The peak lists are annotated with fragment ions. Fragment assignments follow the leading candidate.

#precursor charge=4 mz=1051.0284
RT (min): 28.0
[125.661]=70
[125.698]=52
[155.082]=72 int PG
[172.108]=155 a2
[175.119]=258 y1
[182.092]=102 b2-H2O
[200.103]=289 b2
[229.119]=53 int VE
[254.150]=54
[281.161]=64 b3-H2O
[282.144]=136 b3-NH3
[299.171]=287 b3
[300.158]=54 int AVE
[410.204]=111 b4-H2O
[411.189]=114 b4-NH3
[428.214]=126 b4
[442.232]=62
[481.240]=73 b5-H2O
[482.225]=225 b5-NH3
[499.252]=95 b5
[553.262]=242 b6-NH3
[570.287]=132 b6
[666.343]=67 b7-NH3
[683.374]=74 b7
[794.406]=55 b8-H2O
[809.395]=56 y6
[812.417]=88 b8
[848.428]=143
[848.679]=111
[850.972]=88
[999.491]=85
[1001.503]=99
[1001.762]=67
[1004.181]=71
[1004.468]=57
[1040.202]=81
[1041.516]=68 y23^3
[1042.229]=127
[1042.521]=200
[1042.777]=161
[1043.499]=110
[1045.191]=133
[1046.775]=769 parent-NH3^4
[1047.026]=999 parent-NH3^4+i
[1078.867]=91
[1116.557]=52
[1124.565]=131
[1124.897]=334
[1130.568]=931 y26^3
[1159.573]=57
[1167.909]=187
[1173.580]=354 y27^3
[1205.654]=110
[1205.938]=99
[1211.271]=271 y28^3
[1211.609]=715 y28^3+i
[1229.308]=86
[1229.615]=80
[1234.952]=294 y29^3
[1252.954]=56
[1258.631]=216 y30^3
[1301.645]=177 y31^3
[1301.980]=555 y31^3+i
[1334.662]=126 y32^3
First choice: QAVEAALEPGILHYQGVHKPWRYNWRYEGERYER
Est. probability: 0.90
PTMs: none | Chemical formula: C192H278N56O52 | Calculated mass: 4200.0831 Da | Bonds covered: 10 of 33 | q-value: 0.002 | Source protein: Glycosyl transferase family 8 (Amuc_0753, B2UQ54) | Precursor neutral mass: 4200.084 Da | Order not fixed by the main ion series: Q1-A2, P9-I11, L12-E28, G29-E33

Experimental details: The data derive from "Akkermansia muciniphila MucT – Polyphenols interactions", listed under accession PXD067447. Organism: Akkermansia muciniphila ATCC BAA-835. The sample: strain: MucT (ATCC BAA-835); material: cells; medium: basal medium; treatment: vehicle control; time: 12 h. Proteins were digested with trypsin. Acquired on Orbitrap Exploris 480 with HCD.